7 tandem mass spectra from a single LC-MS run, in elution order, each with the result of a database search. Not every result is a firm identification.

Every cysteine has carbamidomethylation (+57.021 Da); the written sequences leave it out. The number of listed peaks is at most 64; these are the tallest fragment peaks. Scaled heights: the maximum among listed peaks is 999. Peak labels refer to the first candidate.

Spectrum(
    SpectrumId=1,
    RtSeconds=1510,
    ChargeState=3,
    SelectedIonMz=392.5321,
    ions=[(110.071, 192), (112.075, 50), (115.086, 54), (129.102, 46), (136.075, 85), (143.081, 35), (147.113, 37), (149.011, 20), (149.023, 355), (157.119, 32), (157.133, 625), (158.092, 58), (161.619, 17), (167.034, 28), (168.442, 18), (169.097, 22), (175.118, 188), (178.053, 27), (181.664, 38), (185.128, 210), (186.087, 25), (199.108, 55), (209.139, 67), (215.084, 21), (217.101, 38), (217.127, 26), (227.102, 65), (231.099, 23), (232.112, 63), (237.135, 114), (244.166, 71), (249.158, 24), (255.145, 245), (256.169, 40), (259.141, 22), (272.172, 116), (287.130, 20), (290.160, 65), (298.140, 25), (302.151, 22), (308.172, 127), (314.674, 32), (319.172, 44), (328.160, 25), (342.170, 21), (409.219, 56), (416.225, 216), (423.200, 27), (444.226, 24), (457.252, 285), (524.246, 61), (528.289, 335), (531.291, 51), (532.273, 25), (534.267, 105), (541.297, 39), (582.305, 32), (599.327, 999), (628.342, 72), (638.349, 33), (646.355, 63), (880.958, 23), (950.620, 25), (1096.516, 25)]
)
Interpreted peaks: y4 at 416.23; imm(H) at 110.07; y1 at 175.12; b3 at 308.17; b2 at 237.14; b5 at 534.27; a2 at 209.14; b3-18 at 290.16; y1-17 at 158.09; y3 at 319.17
Putative peptide: HVAPEPEPSGR (high)
Elemental formula: C50H78N16O17 | Share of listed intensity explained: 20% | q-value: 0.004

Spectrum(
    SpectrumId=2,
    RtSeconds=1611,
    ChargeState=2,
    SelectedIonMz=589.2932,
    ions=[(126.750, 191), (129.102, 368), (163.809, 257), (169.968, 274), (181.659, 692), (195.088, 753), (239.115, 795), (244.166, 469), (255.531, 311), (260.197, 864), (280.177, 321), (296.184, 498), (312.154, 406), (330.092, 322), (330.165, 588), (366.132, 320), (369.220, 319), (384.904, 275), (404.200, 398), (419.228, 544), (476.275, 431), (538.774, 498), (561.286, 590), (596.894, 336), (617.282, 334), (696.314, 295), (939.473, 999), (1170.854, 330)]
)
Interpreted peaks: y8 at 939.47; b2 at 239.12; y9^2+ at 538.77; y2 at 244.17; y3 at 404.20; y1-18 at 129.10
Putative peptide: THGLIHDCPK (fairly high)
Elemental formula: C50H80N16O15S | Share of listed intensity explained: 28% | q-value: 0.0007

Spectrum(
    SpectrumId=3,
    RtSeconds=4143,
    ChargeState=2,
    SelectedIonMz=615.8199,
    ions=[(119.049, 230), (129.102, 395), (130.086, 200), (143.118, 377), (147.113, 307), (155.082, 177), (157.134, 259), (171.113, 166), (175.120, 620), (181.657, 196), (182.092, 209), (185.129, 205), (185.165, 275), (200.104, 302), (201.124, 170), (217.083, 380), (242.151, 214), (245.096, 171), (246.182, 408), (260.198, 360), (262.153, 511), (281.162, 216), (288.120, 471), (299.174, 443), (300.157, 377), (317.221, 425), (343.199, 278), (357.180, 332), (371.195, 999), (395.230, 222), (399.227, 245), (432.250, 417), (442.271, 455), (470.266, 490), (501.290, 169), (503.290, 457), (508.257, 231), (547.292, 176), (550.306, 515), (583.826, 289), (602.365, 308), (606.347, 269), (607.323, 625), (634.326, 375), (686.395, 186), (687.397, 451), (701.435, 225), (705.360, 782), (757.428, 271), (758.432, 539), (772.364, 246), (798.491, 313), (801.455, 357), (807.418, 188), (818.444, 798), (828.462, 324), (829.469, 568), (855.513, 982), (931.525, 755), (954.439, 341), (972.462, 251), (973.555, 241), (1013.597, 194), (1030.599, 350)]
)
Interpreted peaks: y8 at 855.51; y1 at 175.12; y10^2+ at 550.31; y4 at 503.29; y7 at 798.49; y5 at 602.37; prec-64^2+ at 583.83; y6 at 701.44
Putative peptide: MPM(ox)GPVVNLTR (low) or M(ox)PMGPVVNLTR (very low)
Localization is not certain.
Another precursor seems to contribute: QAVILASGLDSR (2+), giving b2 at 200.10; y2 at 262.15; b3 at 299.17; y7 at 705.36; y8 at 818.44; y9 at 931.53; y10 at 1030.60

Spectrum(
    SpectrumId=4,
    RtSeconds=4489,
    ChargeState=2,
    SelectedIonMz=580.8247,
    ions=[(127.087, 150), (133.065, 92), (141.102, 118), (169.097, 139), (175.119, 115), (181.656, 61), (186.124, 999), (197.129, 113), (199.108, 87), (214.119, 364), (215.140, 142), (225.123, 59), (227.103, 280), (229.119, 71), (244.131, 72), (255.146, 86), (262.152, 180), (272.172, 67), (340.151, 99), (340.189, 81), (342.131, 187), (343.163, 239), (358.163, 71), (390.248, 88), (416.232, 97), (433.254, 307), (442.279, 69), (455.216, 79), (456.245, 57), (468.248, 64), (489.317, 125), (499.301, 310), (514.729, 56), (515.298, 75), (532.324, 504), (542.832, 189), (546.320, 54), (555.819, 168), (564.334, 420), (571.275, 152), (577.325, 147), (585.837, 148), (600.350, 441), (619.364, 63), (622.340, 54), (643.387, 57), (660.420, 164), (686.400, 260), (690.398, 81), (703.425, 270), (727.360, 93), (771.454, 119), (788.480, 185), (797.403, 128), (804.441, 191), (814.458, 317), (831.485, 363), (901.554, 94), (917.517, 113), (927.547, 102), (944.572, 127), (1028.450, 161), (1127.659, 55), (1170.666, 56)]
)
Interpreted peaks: y7 at 804.44; y1 at 175.12; y8 at 917.52; y2-17 at 255.15; y6 at 690.40; b3 at 244.13; y2 at 272.17; y5 at 619.36
Putative peptide: SGVINALAYPR (fairly high)
Elemental formula: C52H85N15O15 | Share of listed intensity explained: 8% | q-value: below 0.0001
Another precursor seems to contribute: TFHQGGVGEDITGGLPR (3+), giving y4 at 442.28; y5 at 499.30; y6 at 600.35; b7 at 727.36; b10 at 1028.45

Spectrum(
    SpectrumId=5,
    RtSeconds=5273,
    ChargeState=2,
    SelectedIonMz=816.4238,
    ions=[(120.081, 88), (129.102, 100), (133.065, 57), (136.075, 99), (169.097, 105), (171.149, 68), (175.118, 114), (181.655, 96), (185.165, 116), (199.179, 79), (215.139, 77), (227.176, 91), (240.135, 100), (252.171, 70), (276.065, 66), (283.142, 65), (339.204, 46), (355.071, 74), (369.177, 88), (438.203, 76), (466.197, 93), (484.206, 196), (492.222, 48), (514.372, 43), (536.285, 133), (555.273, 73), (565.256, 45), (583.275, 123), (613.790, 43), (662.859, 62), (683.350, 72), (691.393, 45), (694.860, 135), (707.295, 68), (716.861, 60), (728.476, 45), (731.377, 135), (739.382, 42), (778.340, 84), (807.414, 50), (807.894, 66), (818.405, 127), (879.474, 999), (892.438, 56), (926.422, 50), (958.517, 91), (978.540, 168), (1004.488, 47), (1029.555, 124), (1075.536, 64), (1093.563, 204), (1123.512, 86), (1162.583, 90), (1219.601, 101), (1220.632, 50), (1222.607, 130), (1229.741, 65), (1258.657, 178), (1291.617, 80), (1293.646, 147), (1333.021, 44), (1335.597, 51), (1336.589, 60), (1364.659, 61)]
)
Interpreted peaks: y7 at 879.47; y9 at 1093.56; PAAED internal at 484.21; y8 at 978.54; y11 at 1293.65; y13^2+ at 731.38; y4 at 536.29; y10 at 1222.61; PAAEDV internal at 583.28; y1 at 175.12; APA internal at 240.14; imm(Y) at 136.08; PAAE internal at 369.18; imm(F) at 120.08; y5 at 683.35; y12 at 1364.66; prec-18^2+ at 807.41; b4 at 339.20
Putative peptide: VAPAAEDVPVFPTYR (high)
Elemental formula: C76H114N18O22 | Share of listed intensity explained: 46% | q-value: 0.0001
Another precursor seems to contribute: CDVTQADDVDILIR (2+), giving b2 at 276.07; y4 at 514.37; y8 at 958.52; y9 at 1029.56; y11 at 1258.66

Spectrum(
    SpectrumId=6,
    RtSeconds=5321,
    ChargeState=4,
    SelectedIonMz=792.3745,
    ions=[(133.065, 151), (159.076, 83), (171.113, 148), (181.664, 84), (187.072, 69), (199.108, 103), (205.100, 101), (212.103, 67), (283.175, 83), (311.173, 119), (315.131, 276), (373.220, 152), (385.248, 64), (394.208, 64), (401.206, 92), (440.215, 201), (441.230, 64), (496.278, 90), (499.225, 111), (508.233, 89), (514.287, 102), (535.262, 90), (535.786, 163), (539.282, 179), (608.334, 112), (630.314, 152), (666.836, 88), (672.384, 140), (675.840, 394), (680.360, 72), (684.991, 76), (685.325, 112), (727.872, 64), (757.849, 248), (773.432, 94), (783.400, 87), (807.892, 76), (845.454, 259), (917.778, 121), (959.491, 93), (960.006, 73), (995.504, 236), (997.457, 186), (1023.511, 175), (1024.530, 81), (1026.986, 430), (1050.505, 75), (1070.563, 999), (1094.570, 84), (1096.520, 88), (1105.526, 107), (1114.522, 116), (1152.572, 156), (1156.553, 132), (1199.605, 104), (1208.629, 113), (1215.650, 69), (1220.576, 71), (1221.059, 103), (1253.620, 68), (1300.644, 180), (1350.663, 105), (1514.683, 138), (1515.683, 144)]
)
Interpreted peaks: y19^2+ at 1026.99; y13^2+ at 757.85; b9-18 at 997.46; y5 at 630.31; y13 13C at 1515.68; y13 at 1514.68; b10 at 1114.52; y19^3+ 13C at 685.33; b9-18^2+ at 499.23; b9^2+ at 508.23; b10-18 at 1096.52; y19^3+ at 684.99
Putative peptide: LHEGQTTM(ox)TVPGGVEVPVETDDIDHFGNR (low)

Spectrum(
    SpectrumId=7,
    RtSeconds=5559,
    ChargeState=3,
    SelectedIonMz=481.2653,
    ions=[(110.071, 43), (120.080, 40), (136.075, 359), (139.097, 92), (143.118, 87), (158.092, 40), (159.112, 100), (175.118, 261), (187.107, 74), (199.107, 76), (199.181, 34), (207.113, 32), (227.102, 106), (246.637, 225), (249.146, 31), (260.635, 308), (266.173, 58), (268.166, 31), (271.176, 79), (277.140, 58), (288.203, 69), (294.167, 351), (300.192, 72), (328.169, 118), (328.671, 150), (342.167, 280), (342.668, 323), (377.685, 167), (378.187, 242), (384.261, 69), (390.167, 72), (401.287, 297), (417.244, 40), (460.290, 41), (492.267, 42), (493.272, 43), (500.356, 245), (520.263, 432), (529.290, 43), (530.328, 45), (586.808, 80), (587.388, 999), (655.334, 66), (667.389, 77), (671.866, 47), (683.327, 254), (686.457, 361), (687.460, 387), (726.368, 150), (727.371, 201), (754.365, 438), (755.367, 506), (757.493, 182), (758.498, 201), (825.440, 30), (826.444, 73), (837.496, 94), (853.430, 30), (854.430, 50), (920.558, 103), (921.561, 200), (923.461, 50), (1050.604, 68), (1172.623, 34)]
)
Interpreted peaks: imm(Y) at 136.08; y1 at 175.12; y7 at 837.50; y10^2+ at 586.81; y5 at 667.39; y12^2+ at 671.87; y4 at 530.33; y9^2+ at 529.29; imm(H) at 110.07; y8-17^2+ at 492.27; y1-17 at 158.09; y3 at 417.24; y10 at 1172.62
Putative peptide: VGLDGYGLHIIER (fairly high)
Elemental formula: C65H104N18O19 | Share of listed intensity explained: 12% | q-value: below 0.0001
Another precursor seems to contribute: RHPEYAVSVLLR (3+), giving y2 at 288.20; b2 at 294.17; y3 at 401.29; y4 at 500.36; b4 at 520.26; y5 at 587.39; b5 at 683.33; y6 at 686.46; b6 at 754.37; y7 at 757.49; b7 at 853.43; y8 at 920.56

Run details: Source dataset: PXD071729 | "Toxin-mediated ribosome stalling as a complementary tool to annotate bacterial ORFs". The sample was sourced from Mycobacterium tuberculosis H37Rv. Protein cleavage by trypsin. MS used: Orbitrap Eclipse.